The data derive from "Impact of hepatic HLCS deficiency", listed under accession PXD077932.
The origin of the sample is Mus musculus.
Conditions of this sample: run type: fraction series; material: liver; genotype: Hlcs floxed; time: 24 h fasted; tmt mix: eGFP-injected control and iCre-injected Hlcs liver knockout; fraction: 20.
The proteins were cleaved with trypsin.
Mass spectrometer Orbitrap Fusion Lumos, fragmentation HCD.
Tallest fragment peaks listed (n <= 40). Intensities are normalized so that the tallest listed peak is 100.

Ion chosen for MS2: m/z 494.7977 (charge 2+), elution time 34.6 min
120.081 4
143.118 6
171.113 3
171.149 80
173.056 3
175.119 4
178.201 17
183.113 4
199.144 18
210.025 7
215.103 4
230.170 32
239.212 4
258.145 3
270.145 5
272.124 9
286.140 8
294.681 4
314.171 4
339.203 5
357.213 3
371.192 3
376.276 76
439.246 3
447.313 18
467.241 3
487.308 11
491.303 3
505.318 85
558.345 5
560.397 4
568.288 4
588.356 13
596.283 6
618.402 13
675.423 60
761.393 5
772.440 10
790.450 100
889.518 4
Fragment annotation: y1 +K(+229.16) = 376.276; y2 +E = 505.318; y3 +L = 618.402; y4 +G = 675.423; y5 +D = 790.450; y6 +V = 889.518; b2 +VV = 199.144; b3 +D = 314.171; b4 +G = 371.192; y2-H2O = 487.308; y5-H2O = 772.440; a2 = 171.149; int(GL-CO) = 143.118; int(GL) = 171.113; int(DG) = 173.056; int(VD) = 215.103; int(VDG) = 272.124; int(DGL) = 286.140; cleaved tag = 230.170
Call: VVDGLEK(+229.16) (prob. 0.99)
Formula: C41[13C]4H78N9[15N]O14
Error: +0.5 ppm
Matched intensity: 81%
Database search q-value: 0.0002
Source protein: Catechol O-methyltransferase (Comt, O88587)
Species: Mus musculus